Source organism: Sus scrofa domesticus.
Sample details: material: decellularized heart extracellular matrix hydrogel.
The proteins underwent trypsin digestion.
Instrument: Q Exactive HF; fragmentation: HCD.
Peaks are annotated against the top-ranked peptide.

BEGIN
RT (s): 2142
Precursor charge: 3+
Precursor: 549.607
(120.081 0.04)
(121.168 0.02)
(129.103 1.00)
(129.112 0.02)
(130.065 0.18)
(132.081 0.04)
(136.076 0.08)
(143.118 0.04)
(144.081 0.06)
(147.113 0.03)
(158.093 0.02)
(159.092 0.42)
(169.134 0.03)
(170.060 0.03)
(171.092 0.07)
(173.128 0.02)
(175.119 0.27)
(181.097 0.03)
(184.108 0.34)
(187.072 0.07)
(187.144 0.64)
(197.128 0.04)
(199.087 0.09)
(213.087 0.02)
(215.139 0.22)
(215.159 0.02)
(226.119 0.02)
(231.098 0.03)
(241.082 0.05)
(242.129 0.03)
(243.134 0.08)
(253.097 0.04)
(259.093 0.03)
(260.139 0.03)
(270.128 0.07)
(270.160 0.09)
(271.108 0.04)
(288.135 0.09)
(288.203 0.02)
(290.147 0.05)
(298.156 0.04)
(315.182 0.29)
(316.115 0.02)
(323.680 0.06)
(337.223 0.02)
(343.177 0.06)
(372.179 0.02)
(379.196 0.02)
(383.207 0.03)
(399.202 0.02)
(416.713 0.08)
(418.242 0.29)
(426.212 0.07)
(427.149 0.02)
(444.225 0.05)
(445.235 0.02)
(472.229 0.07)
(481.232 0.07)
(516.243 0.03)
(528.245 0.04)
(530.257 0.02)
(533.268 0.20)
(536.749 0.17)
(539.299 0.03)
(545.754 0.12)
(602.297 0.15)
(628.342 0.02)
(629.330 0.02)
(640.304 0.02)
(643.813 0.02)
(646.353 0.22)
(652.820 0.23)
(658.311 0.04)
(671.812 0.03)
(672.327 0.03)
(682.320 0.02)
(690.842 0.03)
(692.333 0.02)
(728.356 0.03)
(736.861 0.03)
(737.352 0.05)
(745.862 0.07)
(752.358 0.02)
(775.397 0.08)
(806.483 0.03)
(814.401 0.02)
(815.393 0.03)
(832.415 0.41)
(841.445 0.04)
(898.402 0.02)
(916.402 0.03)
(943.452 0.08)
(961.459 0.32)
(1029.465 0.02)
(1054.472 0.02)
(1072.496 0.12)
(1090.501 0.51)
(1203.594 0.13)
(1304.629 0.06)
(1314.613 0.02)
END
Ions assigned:
129.103: a1
187.144: internal TI-CO
1090.501: y9
159.092: immonium W
832.415: y7
961.459: y8
418.242: y3
315.182: a2
175.119: y1
652.820: y11 2+
646.353: y5
215.139: internal TI
533.268: y4
536.749: y9-H2O 2+
602.297: y10 2+
1203.594: y10
545.754: y9 2+
1072.496: y9-H2O
288.135: internal WT
416.713: y7 2+
943.452: y8-H2O
243.134: internal IE
775.397: y6
481.232: y8 2+
472.229: y8-H2O 2+
187.072: internal EG
745.862: y12 2+
426.212: b3-H2O
343.177: b2
323.680: y5 2+
1304.629: y11
241.082: internal EE-H2O
737.352: y12-NH3 2+
444.225: b3
290.147: y2
197.128: internal TI-H2O
260.139: internal WT-CO
539.299: b4-H2O
231.098: internal EE-CO
259.093: internal EE
516.243: y4-NH3
815.393: b6
316.115: internal EEG
643.813: y11-H2O 2+
158.093: y1-NH3
379.196: y6-H2O 2+
629.330: y5-NH3
628.342: y5-H2O
372.179: internal IEE
814.401: y7-H2O
Likeliest peptide: [Carbamidomethyl]-VWTIEEGELDKDR - probable, 85%; other - unlikely, 15%
Chemical formula: C71H111N19O26
Intensity explained: 77%
Cleavages seen: 12 of 12
Precursor neutral mass: 1645.799 Da
Residues whose order the peaks leave open: none